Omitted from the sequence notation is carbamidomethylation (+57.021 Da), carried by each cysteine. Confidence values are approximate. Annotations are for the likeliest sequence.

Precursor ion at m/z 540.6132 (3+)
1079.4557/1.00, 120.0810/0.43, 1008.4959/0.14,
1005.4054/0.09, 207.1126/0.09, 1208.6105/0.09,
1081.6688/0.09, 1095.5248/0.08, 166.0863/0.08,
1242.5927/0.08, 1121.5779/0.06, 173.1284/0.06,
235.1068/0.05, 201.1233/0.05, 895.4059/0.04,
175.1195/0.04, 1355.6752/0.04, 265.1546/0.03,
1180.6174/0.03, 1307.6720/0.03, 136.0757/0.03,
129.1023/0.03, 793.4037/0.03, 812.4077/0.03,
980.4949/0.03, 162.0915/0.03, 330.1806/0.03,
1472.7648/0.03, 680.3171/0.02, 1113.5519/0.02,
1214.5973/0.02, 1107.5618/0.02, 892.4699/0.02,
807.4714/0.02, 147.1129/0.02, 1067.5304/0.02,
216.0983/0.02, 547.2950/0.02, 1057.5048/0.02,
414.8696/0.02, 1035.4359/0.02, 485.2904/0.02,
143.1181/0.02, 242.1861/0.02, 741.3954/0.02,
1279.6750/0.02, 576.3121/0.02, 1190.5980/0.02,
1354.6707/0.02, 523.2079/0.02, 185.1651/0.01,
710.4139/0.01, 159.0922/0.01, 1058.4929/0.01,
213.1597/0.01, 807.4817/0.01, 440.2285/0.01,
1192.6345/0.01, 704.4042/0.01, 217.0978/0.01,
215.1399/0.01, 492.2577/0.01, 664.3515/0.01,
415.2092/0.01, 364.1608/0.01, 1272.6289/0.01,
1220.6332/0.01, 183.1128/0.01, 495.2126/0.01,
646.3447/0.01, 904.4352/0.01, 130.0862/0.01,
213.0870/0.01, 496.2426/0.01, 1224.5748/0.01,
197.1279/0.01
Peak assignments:
- 166.0863: y1 +F
- 265.1546: y2 +V
- 741.3954: y6
- 1272.6289: y11
- 1472.7648: y13 +SL
- 235.1068: b2 +FS
- 440.2285: b8^2+
- 1113.5519: b10 +PH
- 1242.5927: b11 +E
- 1355.6752: b12 +L
- 492.2577: y8-17^2+
- 217.0978: b2-18
- 330.1806: b3-18
- 1095.5248: b10-18
- 1224.5748: b11-18
- 207.1126: a2
- 1214.5973: a11
- 364.1608: int PHE
- 576.3121: int PHELV
- 120.0810: immonium F
Candidate sequences:
- FSLSQGMKPHELVF, high
Precursor error: +0.0 ppm
Intensity explained: 31%

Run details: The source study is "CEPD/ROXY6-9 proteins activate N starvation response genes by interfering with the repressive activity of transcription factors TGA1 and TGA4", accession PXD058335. Sample source (organism): Arabidopsis thaliana. Conditions of this sample: strain: Col-0; material: root; treatment: biotin 150 µM, 1 h; extract: streptavidin pull-down of biotinylated proteins. The protease here was trypsin. The peptides were measured on Q Exactive HF. The software merged each recognised isotope cluster into one peak at charge 1.